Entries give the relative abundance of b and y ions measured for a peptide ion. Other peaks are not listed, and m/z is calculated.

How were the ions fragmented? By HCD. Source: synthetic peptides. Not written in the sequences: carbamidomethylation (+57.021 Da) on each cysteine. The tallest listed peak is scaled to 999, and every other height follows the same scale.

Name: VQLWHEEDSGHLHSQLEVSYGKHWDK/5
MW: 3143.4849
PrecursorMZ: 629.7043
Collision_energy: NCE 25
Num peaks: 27
147.113 196 y1+
228.134 999 b2+
293.143 53 y4++
341.218 94 b3+
448.219 95 y3+
467.233 141 y7++
510.749 94 y8++
527.298 85 b4+
560.283 172 y9++
571.950 78 y14+++
585.278 159 y4+
624.804 106 y10++
674.338 89 y17+++
675.985 89 b17+++
681.346 152 y11++
703.348 405 y18+++
713.373 116 y5+
745.375 220 y12++
770.394 175 y6+
788.891 192 y13++
811.380 107 b21+++
827.719 184 y21+++
828.382 263 b14++
857.421 137 y14++
873.405 177 y22+++
933.458 116 y7+
1020.490 156 y8+

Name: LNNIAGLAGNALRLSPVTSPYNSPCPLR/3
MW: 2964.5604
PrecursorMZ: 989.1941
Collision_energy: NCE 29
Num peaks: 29
175.119 139 y1+
228.134 420 b2+
288.203 29 y2+
342.177 608 b3+
455.261 171 b4+
526.298 89 b5+
552.269 93 y9++
583.320 48 b6+
642.339 61 y5+
696.404 76 b7+
696.410 76 b14++
729.371 90 y6+
744.369 109 y13++
767.441 39 b8+
922.478 106 y16++
1014.538 56 y18++
1071.560 51 y19++
1100.071 366 y20++
1103.530 235 y9+
1135.589 510 y21++
1190.562 95 y10+
1192.131 145 y22++
1220.642 704 y23++
1256.161 999 y24++
1291.610 116 y11+
1312.703 79 y25++
1369.724 95 y26++
1478.844 89 b15+
1487.731 181 y13+

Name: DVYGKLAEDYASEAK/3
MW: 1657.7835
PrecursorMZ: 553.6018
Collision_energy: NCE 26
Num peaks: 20
147.113 22 y1+
215.103 153 b2+
218.150 53 y2+
334.666 8 y6++
347.193 5 y3+
378.166 8 b3+
434.225 59 y4+
505.262 103 y5+
612.809 53 y11++
641.320 222 y12++
668.325 68 y6+
676.366 19 b6+
722.851 999 y13++
747.404 8 b7+
783.352 66 y7+
876.446 6 b8+
912.395 62 y8+
983.432 127 y9+
991.473 36 b9+
1096.516 91 y10+

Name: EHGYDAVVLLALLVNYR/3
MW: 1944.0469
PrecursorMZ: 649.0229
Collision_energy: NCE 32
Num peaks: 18
175.119 645 y1+
338.182 248 y2+
386.667 58 b7++
436.201 196 b8++
452.225 340 y3+
492.743 422 b9++
549.285 310 b10++
551.294 869 y4+
584.803 113 b11++
664.378 999 y5+
673.258 110 b6+
772.326 519 b7+
777.462 645 y6+
848.499 755 y7+
871.394 789 b8+
961.583 280 y8+
984.479 526 b9+
1168.600 108 b11+